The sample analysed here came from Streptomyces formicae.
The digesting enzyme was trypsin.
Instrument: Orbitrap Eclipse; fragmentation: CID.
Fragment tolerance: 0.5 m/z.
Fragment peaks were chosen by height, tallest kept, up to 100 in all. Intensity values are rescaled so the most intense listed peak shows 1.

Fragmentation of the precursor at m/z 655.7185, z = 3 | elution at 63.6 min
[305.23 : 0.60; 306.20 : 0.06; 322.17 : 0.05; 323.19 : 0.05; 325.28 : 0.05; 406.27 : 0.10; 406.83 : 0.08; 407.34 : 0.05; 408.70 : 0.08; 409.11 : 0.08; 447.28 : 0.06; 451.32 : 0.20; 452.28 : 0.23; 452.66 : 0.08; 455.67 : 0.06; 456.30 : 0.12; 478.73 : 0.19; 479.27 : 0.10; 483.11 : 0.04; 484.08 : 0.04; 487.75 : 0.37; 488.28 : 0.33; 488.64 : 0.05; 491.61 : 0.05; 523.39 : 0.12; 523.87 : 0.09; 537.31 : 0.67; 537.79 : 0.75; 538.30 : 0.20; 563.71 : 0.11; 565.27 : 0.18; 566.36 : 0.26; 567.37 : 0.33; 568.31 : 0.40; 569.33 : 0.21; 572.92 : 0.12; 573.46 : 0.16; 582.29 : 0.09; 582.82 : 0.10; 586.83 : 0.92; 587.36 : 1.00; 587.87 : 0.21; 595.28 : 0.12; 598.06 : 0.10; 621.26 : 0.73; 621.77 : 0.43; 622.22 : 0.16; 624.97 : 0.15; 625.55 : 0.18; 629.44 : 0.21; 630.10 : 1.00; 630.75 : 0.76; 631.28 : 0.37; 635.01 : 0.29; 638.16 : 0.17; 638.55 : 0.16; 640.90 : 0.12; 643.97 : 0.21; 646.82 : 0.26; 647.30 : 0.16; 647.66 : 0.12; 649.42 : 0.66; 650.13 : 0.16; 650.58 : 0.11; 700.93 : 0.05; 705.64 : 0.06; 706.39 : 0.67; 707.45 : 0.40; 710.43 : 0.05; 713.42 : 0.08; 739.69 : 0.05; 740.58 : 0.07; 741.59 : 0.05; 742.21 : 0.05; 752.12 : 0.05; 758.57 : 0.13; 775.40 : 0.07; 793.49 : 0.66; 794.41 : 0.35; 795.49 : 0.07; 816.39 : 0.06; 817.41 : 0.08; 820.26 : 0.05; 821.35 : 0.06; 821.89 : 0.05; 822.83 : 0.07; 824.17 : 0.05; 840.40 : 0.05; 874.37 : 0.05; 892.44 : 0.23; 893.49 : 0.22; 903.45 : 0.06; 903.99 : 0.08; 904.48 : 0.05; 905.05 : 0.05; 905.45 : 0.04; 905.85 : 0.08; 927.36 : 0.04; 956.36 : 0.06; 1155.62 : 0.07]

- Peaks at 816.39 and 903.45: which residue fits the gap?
  A difference of 87.06 is observed; it matches serine (S), residue mass 87.03.

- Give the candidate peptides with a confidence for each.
  * (tmtpro)-NFLHSAVVSGPTK(tmtpro) [99%]

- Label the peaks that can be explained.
  b8^2 586.83, b9^2 630.75, b7^2 537.79, y4 706.39, y5 793.49, y3 649.42, b6^2 487.75, y5 M+1 794.41, y10-H2O^2 635.01, b2 566.36, b5^2 452.28, y6 892.44, y10^2 643.97, y1 451.32, b6-H2O^2 478.73, b4^2 408.70, b8-NH3 1155.62, b5 903.45, b4 816.39

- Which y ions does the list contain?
  y1, y3, y4, y5, y6 and y10.

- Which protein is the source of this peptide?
  UDP-N-acetylglucosamine 1-carboxyvinyltransferase (murA, A0A291Q9L6), residues 372 to 384.

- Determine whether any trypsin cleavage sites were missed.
  Missed sites: 0.